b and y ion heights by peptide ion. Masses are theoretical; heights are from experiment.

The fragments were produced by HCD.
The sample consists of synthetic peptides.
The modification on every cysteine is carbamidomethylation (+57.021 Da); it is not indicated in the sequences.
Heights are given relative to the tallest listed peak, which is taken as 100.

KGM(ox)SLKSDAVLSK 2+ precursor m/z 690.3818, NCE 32
147.1128 -- 73 (y(1))
186.1237 -- 12 (b(2))
234.1448 -- 100 (y(2))
347.2289 -- 57 (y(3))
517.2710 -- 13 (b(10)++)
517.3344 -- 19 (y(5))
533.2752 -- 29 (b(5))
597.8235 -- 9 (y(11)++)
626.3343 -- 32 (y(12)++)
847.4883 -- 19 (y(8))
863.4291 -- 10 (b(8))
1033.5347 -- 29 (b(10))
1047.6045 -- 10 (y(10))
1146.6188 -- 34 (b(11))

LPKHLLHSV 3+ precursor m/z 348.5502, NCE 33
118.0863 -- 31 (y(1))
205.1183 -- 70 (y(2))
211.1441 -- 5 (b(2))
238.6526 -- 3 (b(4)++)
284.6763 -- 21 (y(5)++)
339.2391 -- 7 (b(3))
342.1772 -- 100 (y(3))
353.2057 -- 32 (y(6)++)
417.2532 -- 16 (y(7)++)
455.2613 -- 50 (y(4))
465.7796 -- 18 (y(8)++)
476.2980 -- 18 (b(4))
568.3453 -- 35 (y(5))
589.3820 -- 12 (b(5))
705.4042 -- 68 (y(6))
833.4992 -- 21 (y(7))

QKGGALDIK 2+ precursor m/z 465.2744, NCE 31
147.1128 -- 72 (y(1))
260.1969 -- 100 (y(2))
375.2238 -- 18 (y(3))
401.2451 -- 11 (y(8)++)
488.3079 -- 3 (y(4))
616.3665 -- 5 (y(6))
670.3519 -- 5 (b(7))
673.3879 -- 88 (y(7))
801.4828 -- 4 (y(8))

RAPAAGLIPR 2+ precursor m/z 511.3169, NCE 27
175.1190 -- 17 (y(1))
228.1455 -- 26 (b(2))
272.1717 -- 25 (y(2))
397.7478 -- 30 (y(8)++)
524.2939 -- 13 (b(6))
555.3613 -- 5 (y(5))
626.3984 -- 6 (y(6))
637.3780 -- 33 (b(7))
750.4621 -- 100 (b(8))
794.4883 -- 68 (y(8))
847.5148 -- 21 (b(9))
865.5254 -- 75 (y(9))

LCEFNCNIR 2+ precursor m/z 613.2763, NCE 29
175.1190 -- 14 (y(1))
274.1220 -- 35 (b(2))
288.2030 -- 5 (y(2))
402.2459 -- 7 (y(3))
403.1646 -- 14 (b(3))
412.1976 -- 1 (y(6)++)
550.2330 -- 1 (b(4))
556.7343 -- 23 (y(8)++)
562.2766 -- 27 (y(4))
676.3195 -- 37 (y(5))
823.3879 -- 60 (y(6))
938.3495 -- 1 (b(7))
952.4305 -- 100 (y(7))
1112.4612 -- 23 (y(8))

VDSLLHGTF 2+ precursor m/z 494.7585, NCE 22
166.0863 -- 28 (y(1))
215.1026 -- 63 (b(2))
267.1339 -- 4 (y(2))
302.1347 -- 9 (b(3))
324.1554 -- 2 (y(3))
387.7109 -- 5 (y(7)++)
412.2191 -- 7 (b(8)++)
415.2187 -- 2 (b(4))
445.2243 -- 1 (y(8)++)
461.2143 -- 14 (y(4))
528.3028 -- 2 (b(5))
574.2984 -- 21 (y(5))
665.3617 -- 5 (b(6))
687.3824 -- 11 (y(6))
722.3832 -- 2 (b(7))
774.4145 -- 100 (y(7))
823.4308 -- 27 (b(8))
889.4414 -- 64 (y(8))

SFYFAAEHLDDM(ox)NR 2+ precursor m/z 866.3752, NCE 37
175.1190 -- 16 (y(1))
235.1077 -- 100 (b(2))
289.1619 -- 11 (y(2))
398.1711 -- 62 (b(3))
436.1973 -- 21 (y(3))
458.7007 -- 15 (y(7)++)
477.2112 -- 3 (b(8)++)
523.2220 -- 3 (y(8)++)
545.2394 -- 7 (b(4))
551.2242 -- 18 (y(4))
558.7405 -- 5 (y(9)++)
594.2591 -- 6 (y(10)++)
616.2766 -- 5 (b(5))
666.2512 -- 18 (y(5))
667.7933 -- 4 (y(11)++)
687.3137 -- 2 (b(6))
749.3250 -- 2 (y(12)++)
779.3352 -- 21 (y(6))
816.3563 -- 2 (b(7))
822.8592 -- 1 (y(13)++)
916.3942 -- 19 (y(7))
953.4152 -- 4 (b(8))
1045.4368 -- 10 (y(8))
1116.4739 -- 12 (y(9))
1181.5262 -- 2 (b(10))
1187.5110 -- 9 (y(10))
1296.5531 -- 1 (b(11))
1334.5793 -- 3 (y(11))
1497.6427 -- 2 (y(12))

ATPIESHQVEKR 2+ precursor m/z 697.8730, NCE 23
175.1190 -- 5 (y(1))
303.2139 -- 9 (y(2))
611.8306 -- 100 (y(10)++)
662.3544 -- 6 (y(11)++)
796.4424 -- 3 (y(6))
883.4744 -- 7 (y(7))
1012.5170 -- 5 (y(8))
1092.5320 -- 6 (b(10))
1125.6011 -- 3 (y(9))
1220.6270 -- 4 (b(11))
1222.6538 -- 5 (y(10))